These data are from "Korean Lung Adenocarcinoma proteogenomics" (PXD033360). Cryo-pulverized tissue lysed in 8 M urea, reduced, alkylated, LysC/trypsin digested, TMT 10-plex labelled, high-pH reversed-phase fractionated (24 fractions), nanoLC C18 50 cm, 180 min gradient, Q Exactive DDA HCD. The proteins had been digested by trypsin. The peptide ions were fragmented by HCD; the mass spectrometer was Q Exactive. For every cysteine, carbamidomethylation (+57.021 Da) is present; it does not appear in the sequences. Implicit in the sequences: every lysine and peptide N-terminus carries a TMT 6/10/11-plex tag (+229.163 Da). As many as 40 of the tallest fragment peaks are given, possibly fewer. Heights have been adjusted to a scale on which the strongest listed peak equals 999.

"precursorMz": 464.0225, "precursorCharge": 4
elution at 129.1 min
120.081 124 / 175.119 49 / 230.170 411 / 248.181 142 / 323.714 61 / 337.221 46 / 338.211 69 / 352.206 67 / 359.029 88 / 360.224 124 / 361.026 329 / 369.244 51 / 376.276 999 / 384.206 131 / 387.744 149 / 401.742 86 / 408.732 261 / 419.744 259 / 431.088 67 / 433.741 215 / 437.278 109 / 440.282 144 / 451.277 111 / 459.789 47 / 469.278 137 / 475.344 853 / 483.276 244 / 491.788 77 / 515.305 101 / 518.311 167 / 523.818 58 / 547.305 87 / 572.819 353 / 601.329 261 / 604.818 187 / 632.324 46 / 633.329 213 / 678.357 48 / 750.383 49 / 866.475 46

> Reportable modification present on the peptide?
Yes, report oxidation on M4.

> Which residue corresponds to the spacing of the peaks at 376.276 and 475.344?
The gap comes to 99.068. The residue that fits is valine (V), residue mass 99.068.

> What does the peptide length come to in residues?
Its length is 12 residues.

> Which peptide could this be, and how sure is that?
RFSM[+15.9949]VVQDGIVK [99%]

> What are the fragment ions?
{"Imm-F": 120.081, "cleaved tag": 230.170, "y1": 376.276, "b4^2+": 384.206, "b5^2+": 433.741, "y2": 475.344, "b6^2+": 483.276, "b7^2+": 547.305, "b8^2+": 604.818, "b9^2+": 633.329, "b4-NH3": 750.383, "b5": 866.475}

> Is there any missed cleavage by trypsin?
Number missed: 1, directly after R1.